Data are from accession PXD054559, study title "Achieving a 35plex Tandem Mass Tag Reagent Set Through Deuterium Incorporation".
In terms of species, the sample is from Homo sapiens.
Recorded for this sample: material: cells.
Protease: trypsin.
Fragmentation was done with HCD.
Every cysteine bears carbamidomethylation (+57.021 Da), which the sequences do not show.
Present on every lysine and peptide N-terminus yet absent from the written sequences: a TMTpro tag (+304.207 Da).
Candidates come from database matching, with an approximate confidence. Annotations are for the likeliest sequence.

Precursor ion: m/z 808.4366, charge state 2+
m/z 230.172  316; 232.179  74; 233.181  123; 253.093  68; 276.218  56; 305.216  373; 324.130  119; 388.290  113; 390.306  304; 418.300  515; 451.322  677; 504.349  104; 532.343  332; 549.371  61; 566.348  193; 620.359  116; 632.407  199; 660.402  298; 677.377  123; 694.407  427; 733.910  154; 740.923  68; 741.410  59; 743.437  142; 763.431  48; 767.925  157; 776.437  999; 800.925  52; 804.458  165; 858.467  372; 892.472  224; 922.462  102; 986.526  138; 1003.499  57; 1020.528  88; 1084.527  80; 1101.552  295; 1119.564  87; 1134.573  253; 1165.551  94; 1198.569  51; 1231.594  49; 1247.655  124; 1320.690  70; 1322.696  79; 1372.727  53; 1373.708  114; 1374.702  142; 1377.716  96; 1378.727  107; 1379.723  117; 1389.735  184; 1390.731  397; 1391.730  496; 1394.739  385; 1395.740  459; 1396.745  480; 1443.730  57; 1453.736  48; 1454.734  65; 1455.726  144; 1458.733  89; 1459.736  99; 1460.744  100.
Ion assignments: 451.322 is y1, 566.348 is y2, 694.407 is y3, 1084.527 is y6, 1198.569 is y7, 418.300 is b1, 532.343 is b2, 660.402 is b3, 922.462 is b5, 1165.551 is b7, 677.377 is y3-17, 892.472 is y5-64, 1020.528 is y6-64, 1134.573 is y7-64, 743.437 is b4-64, 858.467 is b5-64, 986.526 is b6-64, 1101.552 is b7-64, 390.306 is a1, 504.349 is a2, 632.407 is a3, 776.437 is p-64(2+), 305.216 is whole tag
Match: LNQM(ox)DQDK
Match confidence: 0.99
Precursor mass error: +3.3 ppm; Share of listed intensity explained: 52%; Bonds covered: 6 of 7; Protein match: DNA replication licensing factor MCM2 (MCM2, P49736); Order not fixed by the main ion series: M4-D5